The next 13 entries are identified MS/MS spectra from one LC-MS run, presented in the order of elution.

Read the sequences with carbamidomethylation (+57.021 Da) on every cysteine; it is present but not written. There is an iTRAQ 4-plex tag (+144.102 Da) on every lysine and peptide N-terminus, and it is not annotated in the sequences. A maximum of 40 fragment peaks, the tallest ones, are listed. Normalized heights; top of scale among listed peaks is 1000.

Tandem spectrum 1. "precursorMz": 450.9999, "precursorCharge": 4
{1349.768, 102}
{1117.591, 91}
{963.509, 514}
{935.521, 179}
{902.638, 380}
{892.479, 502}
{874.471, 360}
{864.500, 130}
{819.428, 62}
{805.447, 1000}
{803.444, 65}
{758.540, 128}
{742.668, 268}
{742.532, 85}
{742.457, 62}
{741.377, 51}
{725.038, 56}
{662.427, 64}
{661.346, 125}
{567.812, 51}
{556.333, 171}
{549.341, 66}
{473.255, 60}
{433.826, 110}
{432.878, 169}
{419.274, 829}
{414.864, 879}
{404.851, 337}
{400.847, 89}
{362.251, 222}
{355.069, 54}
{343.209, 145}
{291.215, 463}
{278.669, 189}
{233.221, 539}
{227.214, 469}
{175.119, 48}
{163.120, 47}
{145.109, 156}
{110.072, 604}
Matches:
  CKIDSAPGQHGAK [0.99]
Assignments:
{1349.768, 102} none
{1117.591, 91} b8
{963.509, 514} b6
{935.521, 179} a6
{902.638, 380} none
{892.479, 502} b5
{874.471, 360} b5-H2O
{864.500, 130} none
{819.428, 62} none
{805.447, 1000} b4
{803.444, 65} none
{758.540, 128} none
{742.668, 268} none
{742.532, 85} none
{742.457, 62} none
{741.377, 51} none
{725.038, 56} none
{662.427, 64} a3
{661.346, 125} none
{567.812, 51} none
{556.333, 171} y4
{549.341, 66} a2
{473.255, 60} b6-H2O^2
{433.826, 110} none
{432.878, 169} none
{419.274, 829} y3
{414.864, 879} none
{404.851, 337} none
{400.847, 89} none
{362.251, 222} y2
{355.069, 54} none
{343.209, 145} none
{291.215, 463} y1
{278.669, 189} y4^2
{233.221, 539} none
{227.214, 469} none
{175.119, 48} none
{163.120, 47} none
{145.109, 156} cleaved tag
{110.072, 604} Imm-H

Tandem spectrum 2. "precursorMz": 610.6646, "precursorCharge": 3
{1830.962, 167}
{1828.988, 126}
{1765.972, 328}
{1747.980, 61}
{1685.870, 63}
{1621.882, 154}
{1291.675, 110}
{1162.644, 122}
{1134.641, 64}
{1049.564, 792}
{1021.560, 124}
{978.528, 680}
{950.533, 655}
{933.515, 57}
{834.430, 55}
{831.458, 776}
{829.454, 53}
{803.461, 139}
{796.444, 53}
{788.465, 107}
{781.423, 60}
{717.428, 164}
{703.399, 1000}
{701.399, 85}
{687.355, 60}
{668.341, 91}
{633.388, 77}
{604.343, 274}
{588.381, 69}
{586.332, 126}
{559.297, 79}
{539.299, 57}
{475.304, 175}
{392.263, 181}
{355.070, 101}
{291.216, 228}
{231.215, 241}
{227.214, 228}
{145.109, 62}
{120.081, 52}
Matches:
  GNKDQFAIEM(+15.99)TK [0.99]
Assignments:
{1830.962, 167} none
{1828.988, 126} none
{1765.972, 328} none
{1747.980, 61} none
{1685.870, 63} none
{1621.882, 154} none
{1291.675, 110} none
{1162.644, 122} b8
{1134.641, 64} none
{1049.564, 792} b7
{1021.560, 124} none
{978.528, 680} b6
{950.533, 655} a6
{933.515, 57} none
{834.430, 55} none
{831.458, 776} b5
{829.454, 53} none
{803.461, 139} a5
{796.444, 53} none
{788.465, 107} y6-CH4SO
{781.423, 60} y5
{717.428, 164} y5-CH4SO
{703.399, 1000} b4
{701.399, 85} none
{687.355, 60} none
{668.341, 91} y4
{633.388, 77} none
{604.343, 274} y4-CH4SO
{588.381, 69} none
{586.332, 126} none
{559.297, 79} none
{539.299, 57} y3
{475.304, 175} y3-CH4SO
{392.263, 181} y2
{355.070, 101} none
{291.216, 228} y1
{231.215, 241} none
{227.214, 228} none
{145.109, 62} cleaved tag
{120.081, 52} Imm-F

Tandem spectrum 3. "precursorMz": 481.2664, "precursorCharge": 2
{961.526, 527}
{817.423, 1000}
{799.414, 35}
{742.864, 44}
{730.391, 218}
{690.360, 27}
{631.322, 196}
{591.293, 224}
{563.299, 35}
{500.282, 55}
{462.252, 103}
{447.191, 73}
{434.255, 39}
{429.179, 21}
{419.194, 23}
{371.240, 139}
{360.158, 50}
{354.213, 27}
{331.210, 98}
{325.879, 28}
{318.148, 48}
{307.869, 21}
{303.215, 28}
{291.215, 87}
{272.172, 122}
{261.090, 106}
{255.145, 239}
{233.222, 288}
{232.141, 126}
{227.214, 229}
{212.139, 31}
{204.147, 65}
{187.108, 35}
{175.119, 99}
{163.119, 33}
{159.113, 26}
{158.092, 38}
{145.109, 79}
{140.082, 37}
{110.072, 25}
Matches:
  SVMEVPR [0.99]
Assignments:
{961.526, 527} prec
{817.423, 1000} none
{799.414, 35} none
{742.864, 44} none
{730.391, 218} y6
{690.360, 27} b5
{631.322, 196} y5
{591.293, 224} b4
{563.299, 35} a4
{500.282, 55} y4
{462.252, 103} b3
{447.191, 73} none
{434.255, 39} a3
{429.179, 21} none
{419.194, 23} none
{371.240, 139} y3
{360.158, 50} internal VME
{354.213, 27} y3-NH3
{331.210, 98} b2
{325.879, 28} none
{318.148, 48} none
{307.869, 21} none
{303.215, 28} a2
{291.215, 87} none
{272.172, 122} y2
{261.090, 106} none
{255.145, 239} y2-NH3
{233.222, 288} none
{232.141, 126} b1
{227.214, 229} none
{212.139, 31} none
{204.147, 65} a1
{187.108, 35} none
{175.119, 99} y1
{163.119, 33} none
{159.113, 26} none
{158.092, 38} y1-NH3
{145.109, 79} cleaved tag
{140.082, 37} none
{110.072, 25} none

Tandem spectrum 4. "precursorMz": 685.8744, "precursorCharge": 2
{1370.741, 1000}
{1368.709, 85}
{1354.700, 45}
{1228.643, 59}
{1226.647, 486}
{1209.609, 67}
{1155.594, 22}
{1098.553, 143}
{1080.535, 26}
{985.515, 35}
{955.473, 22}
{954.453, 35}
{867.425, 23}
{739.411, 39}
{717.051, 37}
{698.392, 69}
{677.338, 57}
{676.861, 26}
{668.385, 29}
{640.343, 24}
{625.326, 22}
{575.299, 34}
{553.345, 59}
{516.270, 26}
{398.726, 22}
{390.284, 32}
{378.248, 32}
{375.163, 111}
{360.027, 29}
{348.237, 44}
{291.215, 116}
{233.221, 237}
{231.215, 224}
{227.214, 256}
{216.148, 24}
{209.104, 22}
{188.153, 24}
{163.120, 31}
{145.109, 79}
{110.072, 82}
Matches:
  AMLDRYEGK [0.90]
Assignments:
{1370.741, 1000} prec
{1368.709, 85} none
{1354.700, 45} none
{1228.643, 59} none
{1226.647, 486} none
{1209.609, 67} none
{1155.594, 22} y8
{1098.553, 143} none
{1080.535, 26} b8
{985.515, 35} none
{955.473, 22} none
{954.453, 35} none
{867.425, 23} none
{739.411, 39} none
{717.051, 37} none
{698.392, 69} none
{677.338, 57} none
{676.861, 26} prec-H2O^2
{668.385, 29} none
{640.343, 24} y4
{625.326, 22} none
{575.299, 34} b4
{553.345, 59} none
{516.270, 26} none
{398.726, 22} y5^2
{390.284, 32} none
{378.248, 32} none
{375.163, 111} none
{360.027, 29} none
{348.237, 44} y2
{291.215, 116} y1
{233.221, 237} none
{231.215, 224} none
{227.214, 256} none
{216.148, 24} b1
{209.104, 22} none
{188.153, 24} a1
{163.120, 31} none
{145.109, 79} cleaved tag
{110.072, 82} none

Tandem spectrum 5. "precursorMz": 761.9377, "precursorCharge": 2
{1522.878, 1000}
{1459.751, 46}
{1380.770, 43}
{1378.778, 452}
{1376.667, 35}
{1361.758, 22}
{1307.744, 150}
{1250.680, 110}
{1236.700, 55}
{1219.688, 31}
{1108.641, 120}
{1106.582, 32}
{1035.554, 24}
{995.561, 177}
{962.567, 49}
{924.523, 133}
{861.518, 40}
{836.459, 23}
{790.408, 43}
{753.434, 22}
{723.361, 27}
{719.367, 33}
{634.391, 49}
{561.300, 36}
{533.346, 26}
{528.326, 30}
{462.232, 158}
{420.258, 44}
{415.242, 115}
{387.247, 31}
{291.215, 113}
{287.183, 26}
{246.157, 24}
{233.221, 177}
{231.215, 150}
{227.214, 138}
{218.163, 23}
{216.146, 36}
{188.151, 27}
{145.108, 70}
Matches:
  TTDVTGAVTLEK [0.90]
Assignments:
{1522.878, 1000} none
{1459.751, 46} none
{1380.770, 43} none
{1378.778, 452} none
{1376.667, 35} none
{1361.758, 22} none
{1307.744, 150} none
{1250.680, 110} none
{1236.700, 55} none
{1219.688, 31} none
{1108.641, 120} none
{1106.582, 32} none
{1035.554, 24} none
{995.561, 177} none
{962.567, 49} y8
{924.523, 133} none
{861.518, 40} y7
{836.459, 23} none
{790.408, 43} b7
{753.434, 22} none
{723.361, 27} none
{719.367, 33} b6
{634.391, 49} y4
{561.300, 36} b4
{533.346, 26} y3
{528.326, 30} none
{462.232, 158} b3
{420.258, 44} y2
{415.242, 115} none
{387.247, 31} none
{291.215, 113} y1
{287.183, 26} none
{246.157, 24} b1
{233.221, 177} none
{231.215, 150} none
{227.214, 138} none
{218.163, 23} a1
{216.146, 36} none
{188.151, 27} none
{145.108, 70} cleaved tag

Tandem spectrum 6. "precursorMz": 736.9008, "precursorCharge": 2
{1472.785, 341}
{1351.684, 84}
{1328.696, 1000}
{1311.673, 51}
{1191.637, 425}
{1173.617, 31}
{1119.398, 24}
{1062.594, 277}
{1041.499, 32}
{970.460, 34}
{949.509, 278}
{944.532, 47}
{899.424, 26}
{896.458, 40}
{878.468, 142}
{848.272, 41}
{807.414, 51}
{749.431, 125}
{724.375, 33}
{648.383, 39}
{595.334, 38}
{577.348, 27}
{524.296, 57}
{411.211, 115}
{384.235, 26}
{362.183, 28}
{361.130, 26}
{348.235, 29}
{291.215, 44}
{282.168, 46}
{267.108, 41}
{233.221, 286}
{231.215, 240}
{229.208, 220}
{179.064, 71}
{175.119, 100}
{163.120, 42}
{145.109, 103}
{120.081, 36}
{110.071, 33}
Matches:
  HEIAETAFAALR [0.99]
Assignments:
{1472.785, 341} none
{1351.684, 84} none
{1328.696, 1000} none
{1311.673, 51} none
{1191.637, 425} y11
{1173.617, 31} y11-H2O
{1119.398, 24} none
{1062.594, 277} y10
{1041.499, 32} none
{970.460, 34} none
{949.509, 278} y9
{944.532, 47} none
{899.424, 26} none
{896.458, 40} b7
{878.468, 142} y8
{848.272, 41} none
{807.414, 51} b6-H2O
{749.431, 125} y7
{724.375, 33} b5
{648.383, 39} y6
{595.334, 38} b4
{577.348, 27} y5
{524.296, 57} b3
{411.211, 115} b2
{384.235, 26} none
{362.183, 28} none
{361.130, 26} none
{348.235, 29} none
{291.215, 44} none
{282.168, 46} b1
{267.108, 41} none
{233.221, 286} none
{231.215, 240} none
{229.208, 220} none
{179.064, 71} none
{175.119, 100} y1
{163.120, 42} none
{145.109, 103} cleaved tag
{120.081, 36} Imm-F
{110.071, 33} Imm-H

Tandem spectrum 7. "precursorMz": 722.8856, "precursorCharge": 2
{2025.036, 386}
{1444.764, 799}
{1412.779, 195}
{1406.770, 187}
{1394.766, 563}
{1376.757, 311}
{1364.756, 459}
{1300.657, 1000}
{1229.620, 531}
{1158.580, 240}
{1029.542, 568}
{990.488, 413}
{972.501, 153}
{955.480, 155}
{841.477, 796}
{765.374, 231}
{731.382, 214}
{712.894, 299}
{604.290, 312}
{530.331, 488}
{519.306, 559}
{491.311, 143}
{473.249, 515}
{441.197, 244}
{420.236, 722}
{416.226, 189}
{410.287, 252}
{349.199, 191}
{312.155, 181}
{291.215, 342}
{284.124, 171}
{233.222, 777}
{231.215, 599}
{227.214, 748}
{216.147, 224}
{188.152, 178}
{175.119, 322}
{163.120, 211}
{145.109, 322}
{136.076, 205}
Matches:
  AAEGMPVDEIIR [0.99]
Assignments:
{2025.036, 386} none
{1444.764, 799} prec
{1412.779, 195} none
{1406.770, 187} none
{1394.766, 563} none
{1376.757, 311} none
{1364.756, 459} none
{1300.657, 1000} none
{1229.620, 531} y11
{1158.580, 240} y10
{1029.542, 568} y9
{990.488, 413} none
{972.501, 153} none
{955.480, 155} none
{841.477, 796} y7
{765.374, 231} none
{731.382, 214} none
{712.894, 299} none
{604.290, 312} b5
{530.331, 488} y4
{519.306, 559} none
{491.311, 143} none
{473.249, 515} b4
{441.197, 244} internal PVDE
{420.236, 722} none
{416.226, 189} b3
{410.287, 252} none
{349.199, 191} none
{312.155, 181} internal PVD
{291.215, 342} none
{284.124, 171} none
{233.222, 777} none
{231.215, 599} none
{227.214, 748} none
{216.147, 224} b1
{188.152, 178} a1
{175.119, 322} y1
{163.120, 211} none
{145.109, 322} cleaved tag
{136.076, 205} none

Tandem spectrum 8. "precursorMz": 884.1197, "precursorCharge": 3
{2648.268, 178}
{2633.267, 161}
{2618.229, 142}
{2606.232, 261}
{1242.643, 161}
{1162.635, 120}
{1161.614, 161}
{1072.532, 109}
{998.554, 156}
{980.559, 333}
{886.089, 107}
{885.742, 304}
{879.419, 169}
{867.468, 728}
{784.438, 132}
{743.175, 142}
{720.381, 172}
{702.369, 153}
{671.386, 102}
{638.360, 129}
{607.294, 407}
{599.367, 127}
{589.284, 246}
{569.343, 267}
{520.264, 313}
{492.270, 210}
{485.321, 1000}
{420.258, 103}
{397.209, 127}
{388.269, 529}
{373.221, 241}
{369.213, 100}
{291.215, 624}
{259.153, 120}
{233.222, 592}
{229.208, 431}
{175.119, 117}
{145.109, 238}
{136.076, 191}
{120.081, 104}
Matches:
  EVPVSQTIYIEADDFAENPPK [0.90]
Assignments:
{2648.268, 178} none
{2633.267, 161} none
{2618.229, 142} none
{2606.232, 261} none
{1242.643, 161} none
{1162.635, 120} none
{1161.614, 161} none
{1072.532, 109} none
{998.554, 156} none
{980.559, 333} b8-H2O
{886.089, 107} none
{885.742, 304} none
{879.419, 169} none
{867.468, 728} b7-H2O
{784.438, 132} b6
{743.175, 142} none
{720.381, 172} none
{702.369, 153} none
{671.386, 102} none
{638.360, 129} b5-H2O
{607.294, 407} none
{599.367, 127} y4
{589.284, 246} none
{569.343, 267} b4
{520.264, 313} none
{492.270, 210} none
{485.321, 1000} y3
{420.258, 103} none
{397.209, 127} none
{388.269, 529} y2
{373.221, 241} b2
{369.213, 100} none
{291.215, 624} y1
{259.153, 120} none
{233.222, 592} none
{229.208, 431} none
{175.119, 117} none
{145.109, 238} cleaved tag
{136.076, 191} Imm-Y
{120.081, 104} Imm-F

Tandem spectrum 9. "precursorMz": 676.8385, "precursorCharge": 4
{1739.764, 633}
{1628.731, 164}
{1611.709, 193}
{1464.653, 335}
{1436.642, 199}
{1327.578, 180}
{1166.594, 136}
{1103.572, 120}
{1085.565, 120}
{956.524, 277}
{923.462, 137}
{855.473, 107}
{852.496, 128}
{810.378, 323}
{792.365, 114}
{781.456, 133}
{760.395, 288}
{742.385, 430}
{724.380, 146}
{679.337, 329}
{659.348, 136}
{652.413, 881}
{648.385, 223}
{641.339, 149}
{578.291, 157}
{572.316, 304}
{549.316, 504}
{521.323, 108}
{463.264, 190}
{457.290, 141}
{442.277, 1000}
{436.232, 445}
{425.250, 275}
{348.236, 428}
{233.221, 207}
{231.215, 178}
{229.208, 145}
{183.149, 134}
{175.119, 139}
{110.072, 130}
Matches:
  YQIVGCTMDDHFQIAEPIPGIR [0.99]
Assignments:
{1739.764, 633} b13
{1628.731, 164} none
{1611.709, 193} b12
{1464.653, 335} none
{1436.642, 199} none
{1327.578, 180} b10
{1166.594, 136} none
{1103.572, 120} none
{1085.565, 120} none
{956.524, 277} none
{923.462, 137} none
{855.473, 107} none
{852.496, 128} y8
{810.378, 323} none
{792.365, 114} none
{781.456, 133} y7
{760.395, 288} none
{742.385, 430} none
{724.380, 146} none
{679.337, 329} none
{659.348, 136} none
{652.413, 881} y6
{648.385, 223} b4
{641.339, 149} none
{578.291, 157} none
{572.316, 304} none
{549.316, 504} b3
{521.323, 108} a3
{463.264, 190} none
{457.290, 141} none
{442.277, 1000} y4
{436.232, 445} b2
{425.250, 275} y4-NH3
{348.236, 428} none
{233.221, 207} none
{231.215, 178} none
{229.208, 145} none
{183.149, 134} none
{175.119, 139} y1
{110.072, 130} Imm-H

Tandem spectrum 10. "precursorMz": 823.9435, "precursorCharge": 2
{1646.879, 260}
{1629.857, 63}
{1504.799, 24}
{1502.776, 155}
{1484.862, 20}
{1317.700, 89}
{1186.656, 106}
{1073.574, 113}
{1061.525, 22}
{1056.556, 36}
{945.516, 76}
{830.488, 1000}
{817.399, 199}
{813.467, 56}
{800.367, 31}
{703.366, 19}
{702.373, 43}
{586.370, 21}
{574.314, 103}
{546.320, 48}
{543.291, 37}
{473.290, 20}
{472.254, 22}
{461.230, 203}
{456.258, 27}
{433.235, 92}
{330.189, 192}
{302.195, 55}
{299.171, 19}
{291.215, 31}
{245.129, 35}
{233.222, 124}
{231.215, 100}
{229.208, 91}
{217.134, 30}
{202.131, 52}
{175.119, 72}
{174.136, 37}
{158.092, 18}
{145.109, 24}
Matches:
  GQMLQDPFLNALR [0.99]
Assignments:
{1646.879, 260} prec
{1629.857, 63} none
{1504.799, 24} none
{1502.776, 155} none
{1484.862, 20} none
{1317.700, 89} y11
{1186.656, 106} y10
{1073.574, 113} y9
{1061.525, 22} b8
{1056.556, 36} y9-NH3
{945.516, 76} y8
{830.488, 1000} y7
{817.399, 199} b6
{813.467, 56} y7-NH3
{800.367, 31} b6-NH3
{703.366, 19} none
{702.373, 43} b5
{586.370, 21} y5
{574.314, 103} b4
{546.320, 48} a4
{543.291, 37} internal PFLNA
{473.290, 20} none
{472.254, 22} internal PFLN
{461.230, 203} b3
{456.258, 27} y4-NH3
{433.235, 92} a3
{330.189, 192} b2
{302.195, 55} a2
{299.171, 19} internal LNA
{291.215, 31} none
{245.129, 35} internal PF
{233.222, 124} none
{231.215, 100} none
{229.208, 91} none
{217.134, 30} internal PF-CO
{202.131, 52} b1
{175.119, 72} y1
{174.136, 37} a1
{158.092, 18} y1-NH3
{145.109, 24} cleaved tag

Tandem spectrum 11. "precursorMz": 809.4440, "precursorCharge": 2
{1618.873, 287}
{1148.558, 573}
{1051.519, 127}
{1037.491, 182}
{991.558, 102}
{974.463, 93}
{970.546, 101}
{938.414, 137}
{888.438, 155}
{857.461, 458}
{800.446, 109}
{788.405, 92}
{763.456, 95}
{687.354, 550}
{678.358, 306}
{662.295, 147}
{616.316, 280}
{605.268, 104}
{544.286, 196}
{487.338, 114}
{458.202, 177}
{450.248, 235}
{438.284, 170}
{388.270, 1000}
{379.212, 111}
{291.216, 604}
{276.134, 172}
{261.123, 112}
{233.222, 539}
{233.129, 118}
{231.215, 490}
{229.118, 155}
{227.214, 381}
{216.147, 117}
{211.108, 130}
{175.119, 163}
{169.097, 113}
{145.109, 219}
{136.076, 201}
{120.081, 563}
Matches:
  AYALDIM(+15.99)ELFK [0.99]
Assignments:
{1618.873, 287} none
{1148.558, 573} none
{1051.519, 127} none
{1037.491, 182} none
{991.558, 102} y7-CH4SO
{974.463, 93} none
{970.546, 101} none
{938.414, 137} none
{888.438, 155} none
{857.461, 458} none
{800.446, 109} prec-H2O^2
{788.405, 92} none
{763.456, 95} none
{687.354, 550} none
{678.358, 306} b5
{662.295, 147} none
{616.316, 280} none
{605.268, 104} none
{544.286, 196} none
{487.338, 114} none
{458.202, 177} none
{450.248, 235} b3
{438.284, 170} y2
{388.270, 1000} none
{379.212, 111} b2
{291.216, 604} y1
{276.134, 172} none
{261.123, 112} none
{233.222, 539} none
{233.129, 118} none
{231.215, 490} none
{229.118, 155} none
{227.214, 381} none
{216.147, 117} b1
{211.108, 130} none
{175.119, 163} none
{169.097, 113} none
{145.109, 219} cleaved tag
{136.076, 201} Imm-Y
{120.081, 563} Imm-F

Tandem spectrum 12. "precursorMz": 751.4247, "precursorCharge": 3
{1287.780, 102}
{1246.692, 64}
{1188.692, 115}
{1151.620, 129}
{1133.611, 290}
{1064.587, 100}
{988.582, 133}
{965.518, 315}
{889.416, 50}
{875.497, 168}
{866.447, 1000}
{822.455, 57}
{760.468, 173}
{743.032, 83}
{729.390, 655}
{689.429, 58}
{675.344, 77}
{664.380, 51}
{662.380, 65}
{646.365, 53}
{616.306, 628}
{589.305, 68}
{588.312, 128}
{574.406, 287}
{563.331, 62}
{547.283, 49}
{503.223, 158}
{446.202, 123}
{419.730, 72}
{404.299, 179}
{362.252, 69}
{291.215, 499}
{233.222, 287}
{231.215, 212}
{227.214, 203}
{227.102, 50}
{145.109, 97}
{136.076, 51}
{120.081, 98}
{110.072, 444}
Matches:
  ADDGLIHVVSLLDADGLIK [0.90]
Assignments:
{1287.780, 102} none
{1246.692, 64} b11-H2O
{1188.692, 115} y10
{1151.620, 129} b10
{1133.611, 290} b10-H2O
{1064.587, 100} b9
{988.582, 133} y8
{965.518, 315} b8
{889.416, 50} none
{875.497, 168} y7
{866.447, 1000} b7
{822.455, 57} none
{760.468, 173} y6
{743.032, 83} none
{729.390, 655} b6
{689.429, 58} y5
{675.344, 77} none
{664.380, 51} none
{662.380, 65} none
{646.365, 53} none
{616.306, 628} b5
{589.305, 68} none
{588.312, 128} a5
{574.406, 287} y4
{563.331, 62} none
{547.283, 49} none
{503.223, 158} b4
{446.202, 123} b3
{419.730, 72} none
{404.299, 179} y2
{362.252, 69} none
{291.215, 499} y1
{233.222, 287} none
{231.215, 212} none
{227.214, 203} none
{227.102, 50} none
{145.109, 97} cleaved tag
{136.076, 51} none
{120.081, 98} none
{110.072, 444} Imm-H

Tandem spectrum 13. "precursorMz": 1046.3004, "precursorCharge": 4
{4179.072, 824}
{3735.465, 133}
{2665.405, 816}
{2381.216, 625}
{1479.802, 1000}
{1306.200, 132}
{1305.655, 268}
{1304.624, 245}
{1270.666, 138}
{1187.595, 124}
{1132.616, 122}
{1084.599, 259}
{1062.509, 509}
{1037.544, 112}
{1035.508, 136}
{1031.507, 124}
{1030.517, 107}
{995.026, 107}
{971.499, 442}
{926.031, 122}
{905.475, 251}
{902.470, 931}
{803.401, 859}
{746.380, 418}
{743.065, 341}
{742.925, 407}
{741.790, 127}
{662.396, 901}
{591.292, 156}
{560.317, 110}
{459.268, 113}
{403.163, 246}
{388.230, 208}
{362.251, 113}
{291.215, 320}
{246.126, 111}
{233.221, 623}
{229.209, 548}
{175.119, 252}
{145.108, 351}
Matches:
  TAAATADGVCIELVGNIESAEDVKPLHNLGADGIGLFR [0.90]
Assignments:
{4179.072, 824} none
{3735.465, 133} none
{2665.405, 816} none
{2381.216, 625} none
{1479.802, 1000} y14
{1306.200, 132} none
{1305.655, 268} none
{1304.624, 245} b12
{1270.666, 138} none
{1187.595, 124} none
{1132.616, 122} y11
{1084.599, 259} none
{1062.509, 509} b10
{1037.544, 112} none
{1035.508, 136} none
{1031.507, 124} none
{1030.517, 107} none
{995.026, 107} none
{971.499, 442} none
{926.031, 122} y16^2
{905.475, 251} y9
{902.470, 931} b9
{803.401, 859} b8
{746.380, 418} b7
{743.065, 341} none
{742.925, 407} none
{741.790, 127} none
{662.396, 901} y6
{591.292, 156} none
{560.317, 110} b5
{459.268, 113} b4
{403.163, 246} internal CIE
{388.230, 208} b3
{362.251, 113} none
{291.215, 320} none
{246.126, 111} none
{233.221, 623} none
{229.209, 548} none
{175.119, 252} y1
{145.108, 351} cleaved tag

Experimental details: The sample analysed here came from Neisseria gonorrhoeae. Recorded for this sample: material: cells; medium: GC agar; time: 20 h growth; extract: whole-cell lysate, tryptic peptides; itraq channels: reference strain ATCC 49226 (114) and three cephalosporin-resistant clinical isolates (115, 116, 117). Cleavage enzyme: trypsin. Analysis was carried out on Q Exactive.